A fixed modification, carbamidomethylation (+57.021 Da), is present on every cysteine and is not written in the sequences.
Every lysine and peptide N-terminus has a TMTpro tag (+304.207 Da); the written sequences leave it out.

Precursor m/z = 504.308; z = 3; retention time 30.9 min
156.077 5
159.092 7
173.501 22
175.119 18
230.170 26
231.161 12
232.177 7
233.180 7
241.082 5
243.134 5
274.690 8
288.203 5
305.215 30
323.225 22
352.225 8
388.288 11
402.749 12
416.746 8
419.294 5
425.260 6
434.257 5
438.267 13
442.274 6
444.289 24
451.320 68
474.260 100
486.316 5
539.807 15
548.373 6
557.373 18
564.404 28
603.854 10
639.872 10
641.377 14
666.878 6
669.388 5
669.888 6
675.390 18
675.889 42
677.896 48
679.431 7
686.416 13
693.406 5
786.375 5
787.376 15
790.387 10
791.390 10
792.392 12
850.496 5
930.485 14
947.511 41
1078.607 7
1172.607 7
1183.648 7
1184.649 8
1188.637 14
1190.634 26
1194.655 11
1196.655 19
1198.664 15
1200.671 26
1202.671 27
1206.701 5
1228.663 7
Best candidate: RLEEDLK
Confidence: low, 50%
Other candidates: RLEEDIK (low, 50%)
The I/L forms fit the peaks equally well.
Identified fragments under the best match: {"b_1++": 231.161, "whole tag": 305.215, "b_3++": 352.225, "b_4++": 416.746, "y_1": 451.320, "b_5++": 474.260, "b_2-NH3": 557.373, "y_2": 564.404, "y_3": 679.431, "b_3-NH3": 686.416, "b_5-NH3": 930.485, "b_5": 947.511}

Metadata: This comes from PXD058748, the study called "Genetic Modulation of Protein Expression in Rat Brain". organism=Rattus norvegicus. Sample details: material: whole brain. Enzymatic digestion was performed using trypsin. Run on Orbitrap Fusion, fragmented with HCD.